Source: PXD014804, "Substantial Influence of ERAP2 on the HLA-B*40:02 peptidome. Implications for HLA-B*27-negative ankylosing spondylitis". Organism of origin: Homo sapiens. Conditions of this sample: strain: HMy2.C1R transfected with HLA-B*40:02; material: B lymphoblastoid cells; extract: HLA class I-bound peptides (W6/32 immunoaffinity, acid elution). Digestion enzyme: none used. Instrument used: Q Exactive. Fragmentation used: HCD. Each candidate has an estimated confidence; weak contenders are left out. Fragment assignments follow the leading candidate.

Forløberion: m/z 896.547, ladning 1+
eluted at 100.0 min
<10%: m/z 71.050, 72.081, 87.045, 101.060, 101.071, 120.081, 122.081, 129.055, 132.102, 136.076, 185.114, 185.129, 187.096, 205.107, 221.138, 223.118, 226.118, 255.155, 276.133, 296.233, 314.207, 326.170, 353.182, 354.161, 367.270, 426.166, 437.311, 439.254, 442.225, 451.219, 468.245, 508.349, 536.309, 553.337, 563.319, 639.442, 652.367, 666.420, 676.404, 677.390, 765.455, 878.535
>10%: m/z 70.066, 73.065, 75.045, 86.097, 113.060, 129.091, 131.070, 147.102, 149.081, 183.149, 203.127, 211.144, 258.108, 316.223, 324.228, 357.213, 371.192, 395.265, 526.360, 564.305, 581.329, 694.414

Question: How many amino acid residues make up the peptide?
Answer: 8 residues long.

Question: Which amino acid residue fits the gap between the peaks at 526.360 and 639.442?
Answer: Between the peaks lies a gap of 113.082, matching leucine or isoleucine (L/I), for which the residue mass is 113.084.

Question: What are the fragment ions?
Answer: 70.066 is imm. P, 86.097 is imm. L/I, 101.071 is a(1), 132.102 is y(1), 185.129 is y(2)-18, 258.108 is b(2), 316.223 is y(3), 324.228 is IPI internal, 371.192 is b(3), 395.265 is PIIA internal, 437.311 is IPII internal, 451.219 is b(4)-17, 468.245 is b(4), 526.360 is y(5), 553.337 is a(5), 563.319 is b(5)-18, 564.305 is b(5)-17, 581.329 is b(5), 639.442 is y(6), 666.420 is a(6), 676.404 is b(6)-18, 677.390 is b(6)-17, 694.414 is b(6), 765.455 is b(7), 878.535 is parent-18

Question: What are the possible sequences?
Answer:
1) QEIPIIAL (firm, 99%)

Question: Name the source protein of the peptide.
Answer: E3 ubiquitin-protein ligase HERC2 (HERC2, O95714), residues 4339 to 4346.

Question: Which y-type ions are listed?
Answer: y1, y3, y5 and y6.

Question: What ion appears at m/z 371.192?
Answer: Peak at m/z 371.192, assigned b(3): the first 3 residues (QEI), charge 1+.

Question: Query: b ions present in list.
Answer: b2, b3, b4, b5, b6 and b7.